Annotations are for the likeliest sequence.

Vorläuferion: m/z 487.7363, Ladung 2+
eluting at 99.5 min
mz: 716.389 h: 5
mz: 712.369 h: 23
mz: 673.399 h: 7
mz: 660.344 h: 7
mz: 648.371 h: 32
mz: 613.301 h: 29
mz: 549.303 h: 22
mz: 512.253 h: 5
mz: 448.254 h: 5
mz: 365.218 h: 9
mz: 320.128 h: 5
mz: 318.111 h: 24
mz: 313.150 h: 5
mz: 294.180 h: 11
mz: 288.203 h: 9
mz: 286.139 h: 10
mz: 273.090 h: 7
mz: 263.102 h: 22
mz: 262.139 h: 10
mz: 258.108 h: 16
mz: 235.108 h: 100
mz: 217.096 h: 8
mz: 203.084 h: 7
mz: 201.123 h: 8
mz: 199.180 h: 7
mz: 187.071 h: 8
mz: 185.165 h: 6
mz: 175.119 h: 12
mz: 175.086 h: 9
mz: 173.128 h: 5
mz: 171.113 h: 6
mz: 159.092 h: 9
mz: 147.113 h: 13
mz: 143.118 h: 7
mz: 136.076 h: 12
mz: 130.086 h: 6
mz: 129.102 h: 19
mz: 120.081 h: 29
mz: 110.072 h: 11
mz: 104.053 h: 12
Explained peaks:
104.053  Imm-M
120.081  Imm-F
129.102  y1-H2O
130.086  y1-NH3
147.113  y1
173.128  internal VT-CO
201.123  internal VT
235.108  a2
263.102  b2
294.180  y2
320.128  internal TM(ox)A
365.218  y3
448.254  y4-CH4SO
512.253  y4
549.303  y5-CH4SO
613.301  y5
648.371  y6-CH4SO
712.369  y6
Top hit: DFVTM(ox)AFK
Match probability: 99%
Also possible: -
Chemical formula: C45H67N9O13S | Calculated mass: 973.4579 Da | Error: +0.1 ppm | Backbone bonds with an ion: 6 of 7 | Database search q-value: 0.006

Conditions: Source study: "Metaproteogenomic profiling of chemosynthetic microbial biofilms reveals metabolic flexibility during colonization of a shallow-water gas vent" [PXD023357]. Experimental condition: organism: microbial mat metagenome (Epsilon- and Gammaproteobacteria); material: filamentous microbial biofilm; setting: shallow-water marine gas vent, about 3 m depth; extract: total protein, Laemmli buffer and urea, in-gel trypsin digest; method: label-free nanoLC-MS/MS, C18, Q Exactive HF, data-dependent acquisition. Proteins were proteolysed with trypsin.